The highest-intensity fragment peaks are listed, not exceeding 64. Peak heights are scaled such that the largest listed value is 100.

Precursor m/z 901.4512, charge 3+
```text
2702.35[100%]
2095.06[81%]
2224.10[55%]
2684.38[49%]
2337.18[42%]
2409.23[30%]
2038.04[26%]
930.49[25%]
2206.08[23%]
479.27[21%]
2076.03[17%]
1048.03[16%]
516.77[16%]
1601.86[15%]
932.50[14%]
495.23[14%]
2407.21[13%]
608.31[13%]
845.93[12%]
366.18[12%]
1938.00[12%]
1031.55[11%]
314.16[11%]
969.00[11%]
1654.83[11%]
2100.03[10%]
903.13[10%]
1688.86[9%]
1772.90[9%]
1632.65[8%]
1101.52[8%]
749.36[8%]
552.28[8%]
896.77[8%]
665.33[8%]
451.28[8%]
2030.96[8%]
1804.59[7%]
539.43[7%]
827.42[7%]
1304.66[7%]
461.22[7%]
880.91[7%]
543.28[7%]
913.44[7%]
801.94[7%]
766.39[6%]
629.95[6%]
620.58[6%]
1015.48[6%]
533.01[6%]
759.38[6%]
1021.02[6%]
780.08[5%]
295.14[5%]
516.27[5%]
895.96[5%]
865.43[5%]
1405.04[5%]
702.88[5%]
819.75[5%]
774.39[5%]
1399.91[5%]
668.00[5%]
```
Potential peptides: {"FFALEGTFTSPTVTTATPFMIHTGK": 0.99}
Precursor mass error: -5.3 ppm
Matched intensity: 57%
Protein match: Copper-binding protein MbnP-like domain-containing protein (SAMN05444388_102587, A0A1M5JL08)
Measured neutral mass: 2701.332 Da
Marked peaks:
295.14: b2
366.18: b3
479.27: b4
516.27: y9^2
543.28: y10-NH3^2
608.31: b5
665.33: b6
766.39: b7
913.44: b8
930.49: y8
969.00: y18^2
1031.55: y9
1048.03: y20^2
1101.52: b10
1304.66: y12
1601.86: y15
1688.86: y16
1772.90: b17
2038.04: y19
2095.06: y20
2206.08: y21-H2O
2224.10: y21
2337.18: y22
2702.35: p

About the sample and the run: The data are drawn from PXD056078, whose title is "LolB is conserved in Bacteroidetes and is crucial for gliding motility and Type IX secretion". Sample species: Flavobacterium johnsoniae. The protease here was trypsin. Tandem mass spectra were obtained on timsTOF Pro.